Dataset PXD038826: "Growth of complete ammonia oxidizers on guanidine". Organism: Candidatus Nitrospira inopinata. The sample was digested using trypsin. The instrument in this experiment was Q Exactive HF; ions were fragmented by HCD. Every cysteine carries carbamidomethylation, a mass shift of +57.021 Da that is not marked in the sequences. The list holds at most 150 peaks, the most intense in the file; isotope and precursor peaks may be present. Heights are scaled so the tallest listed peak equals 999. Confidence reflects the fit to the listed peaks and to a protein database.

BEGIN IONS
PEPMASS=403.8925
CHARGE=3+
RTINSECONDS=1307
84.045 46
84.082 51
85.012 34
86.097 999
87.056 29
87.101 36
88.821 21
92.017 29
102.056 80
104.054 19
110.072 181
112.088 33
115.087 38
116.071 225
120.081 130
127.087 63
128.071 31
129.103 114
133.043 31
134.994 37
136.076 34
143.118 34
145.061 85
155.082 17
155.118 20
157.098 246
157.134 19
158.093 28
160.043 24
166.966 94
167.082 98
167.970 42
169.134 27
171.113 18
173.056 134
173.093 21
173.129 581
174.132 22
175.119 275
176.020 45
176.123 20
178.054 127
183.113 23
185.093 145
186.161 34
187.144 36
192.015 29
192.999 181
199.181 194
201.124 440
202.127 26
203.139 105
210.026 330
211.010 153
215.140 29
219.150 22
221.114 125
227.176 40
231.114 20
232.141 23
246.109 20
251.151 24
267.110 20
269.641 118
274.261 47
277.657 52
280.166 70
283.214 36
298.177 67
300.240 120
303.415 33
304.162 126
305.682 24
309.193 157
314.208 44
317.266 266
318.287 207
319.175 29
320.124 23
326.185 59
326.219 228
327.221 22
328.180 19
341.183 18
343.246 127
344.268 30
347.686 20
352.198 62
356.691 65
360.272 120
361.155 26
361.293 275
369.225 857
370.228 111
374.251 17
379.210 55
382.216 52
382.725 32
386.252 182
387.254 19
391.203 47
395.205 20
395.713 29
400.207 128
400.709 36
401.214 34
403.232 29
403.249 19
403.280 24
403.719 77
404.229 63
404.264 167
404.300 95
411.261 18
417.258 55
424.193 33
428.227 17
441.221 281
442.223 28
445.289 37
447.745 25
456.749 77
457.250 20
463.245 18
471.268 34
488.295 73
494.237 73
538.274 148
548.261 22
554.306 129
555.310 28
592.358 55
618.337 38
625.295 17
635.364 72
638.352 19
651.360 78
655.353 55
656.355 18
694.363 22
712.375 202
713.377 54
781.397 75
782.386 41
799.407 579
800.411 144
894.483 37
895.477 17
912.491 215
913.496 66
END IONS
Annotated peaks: 84.05 is immonium E-H2O; 86.10 is immonium L/I; 87.10 is immonium L/I 13C; 102.06 is immonium E; 110.07 is immonium H; 112.09 is immonium R-NH3; 157.10 is a_2; 158.09 is y_1-NH3; 167.08 is b_2-H2O; 175.12 is y_1; 176.12 is y_1 13C; 185.09 is b_2; 221.11 is y_3 2+; 246.11 is int(SGT); 277.66 is y_4 2+; 280.17 is b_3-H2O; 298.18 is b_3; 304.16 is y_2; 314.21 is int(SLL); 319.18 is y_5-H2O 2+; 328.18 is y_5 2+; 347.69 is y_6-H2O 2+; 352.20 is int(TLH); 356.69 is y_6 2+; 391.20 is y_7-H2O 2+; 400.21 is y_7 2+; 400.71 is y_7 2+ 13C; 401.21 is y_7 2+ 13C2; 411.26 is b_4; 424.19 is y_3-NH3; 441.22 is y_3; 442.22 is y_3 13C; 447.75 is y_8-H2O 2+; 456.75 is y_8 2+; 457.25 is y_8 2+ 13C; 554.31 is y_4; 555.31 is y_4 13C; 638.35 is b_7-H2O; 655.35 is y_5; 656.36 is y_5 13C; 694.36 is y_6-H2O; 712.38 is y_6; 713.38 is y_6 13C; 781.40 is y_7-H2O; 782.39 is y_7-NH3; 799.41 is y_7; 800.41 is y_7 13C; 894.48 is y_8-H2O; 912.49 is y_8; 913.50 is y_8 13C
Possible sequences:
1. PSLLSGTLHER 99%
Molecular formula: C52H88N16O17
Intensity explained: 39%
Cleavages seen: 9 of 10
Protein match: Nitroreductase (NITINOP_0163, A0A0S4KL71)
Protein positions: 163-173
Species: Candidatus Nitrospira
Peptide ends: one end was not made by the enzyme
Residues whose order the peaks leave open: P1-S2